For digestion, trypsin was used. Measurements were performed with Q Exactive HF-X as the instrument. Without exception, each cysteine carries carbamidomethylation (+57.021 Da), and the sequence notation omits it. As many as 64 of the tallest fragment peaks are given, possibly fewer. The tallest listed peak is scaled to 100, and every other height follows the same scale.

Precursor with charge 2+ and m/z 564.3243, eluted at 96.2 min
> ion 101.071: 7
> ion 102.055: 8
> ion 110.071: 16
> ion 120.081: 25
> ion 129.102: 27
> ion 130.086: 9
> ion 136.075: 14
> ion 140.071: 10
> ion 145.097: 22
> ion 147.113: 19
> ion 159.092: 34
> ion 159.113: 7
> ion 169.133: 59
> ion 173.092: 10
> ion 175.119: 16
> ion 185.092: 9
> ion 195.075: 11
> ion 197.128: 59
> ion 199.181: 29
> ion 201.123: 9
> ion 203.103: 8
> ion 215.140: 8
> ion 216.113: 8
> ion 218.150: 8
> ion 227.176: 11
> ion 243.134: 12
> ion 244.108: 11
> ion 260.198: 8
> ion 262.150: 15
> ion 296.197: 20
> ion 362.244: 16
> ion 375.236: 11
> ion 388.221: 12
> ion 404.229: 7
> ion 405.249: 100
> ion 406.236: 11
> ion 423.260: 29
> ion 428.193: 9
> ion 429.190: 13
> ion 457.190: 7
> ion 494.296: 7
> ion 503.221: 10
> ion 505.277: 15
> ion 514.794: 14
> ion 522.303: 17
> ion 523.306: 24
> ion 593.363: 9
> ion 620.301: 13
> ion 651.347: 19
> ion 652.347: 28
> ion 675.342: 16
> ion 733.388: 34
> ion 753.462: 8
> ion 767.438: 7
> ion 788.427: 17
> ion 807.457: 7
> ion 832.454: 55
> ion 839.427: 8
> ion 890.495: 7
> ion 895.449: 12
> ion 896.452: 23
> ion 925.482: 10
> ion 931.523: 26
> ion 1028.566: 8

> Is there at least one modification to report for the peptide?
No modifications to list.

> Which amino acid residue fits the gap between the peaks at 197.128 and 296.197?
The gap equals 99.069 and corresponds to valine (V), which has a residue mass of 99.068.

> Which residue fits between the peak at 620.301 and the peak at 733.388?
The residue matching the gap of 113.087 is leucine or isoleucine (L/I), residue mass 113.084.

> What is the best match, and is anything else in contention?
VPVVLDTWAK
Chance of being right: 99%
Runners-up: n/a

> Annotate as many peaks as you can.
129.10 [y1-H2O], 130.09 [y1-NH3], 147.11 [y1], 159.09 [W immonium], 169.13 [a2], 197.13 [b2], 201.12 [y2-NH3], 218.15 [y2], 296.20 [b3], 404.23 [y3], 505.28 [y4], 514.79 [y9^2], 620.30 [y5], 733.39 [y6], 832.45 [y7], 931.52 [y8]